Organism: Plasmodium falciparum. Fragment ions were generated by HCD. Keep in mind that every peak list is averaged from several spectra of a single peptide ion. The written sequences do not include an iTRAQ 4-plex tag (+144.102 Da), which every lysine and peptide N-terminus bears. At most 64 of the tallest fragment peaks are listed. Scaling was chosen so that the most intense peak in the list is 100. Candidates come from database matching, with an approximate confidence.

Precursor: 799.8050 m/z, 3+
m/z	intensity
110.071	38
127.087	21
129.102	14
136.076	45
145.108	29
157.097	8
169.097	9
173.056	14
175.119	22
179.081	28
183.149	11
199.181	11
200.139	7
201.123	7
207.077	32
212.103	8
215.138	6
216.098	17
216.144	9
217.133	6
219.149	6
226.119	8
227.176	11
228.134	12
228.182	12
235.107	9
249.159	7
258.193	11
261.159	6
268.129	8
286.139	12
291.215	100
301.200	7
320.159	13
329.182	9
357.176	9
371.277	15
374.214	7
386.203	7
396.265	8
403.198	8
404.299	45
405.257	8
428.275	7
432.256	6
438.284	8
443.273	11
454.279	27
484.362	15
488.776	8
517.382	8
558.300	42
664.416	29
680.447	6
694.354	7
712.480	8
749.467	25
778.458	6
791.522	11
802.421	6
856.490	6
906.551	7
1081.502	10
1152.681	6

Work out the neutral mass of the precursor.
Take the m/z, subtract 1.00728, multiply what remains by 3, and you get 2396.393 Da.

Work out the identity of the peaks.
291.215 [y1]; 404.299 [y2]; 145.108 [tag ion]; 484.362 [b3]; 371.277 [b2]; 258.193 [b1]; 791.522 [y4]; 396.265 [y4(2+)]; 906.551 [y5]; 1152.681 [y7]

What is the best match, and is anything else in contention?
LLLIDFDGTLFVDKDIK
ID confidence: almost certain, 99%

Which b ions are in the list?
b1, b2 and b3.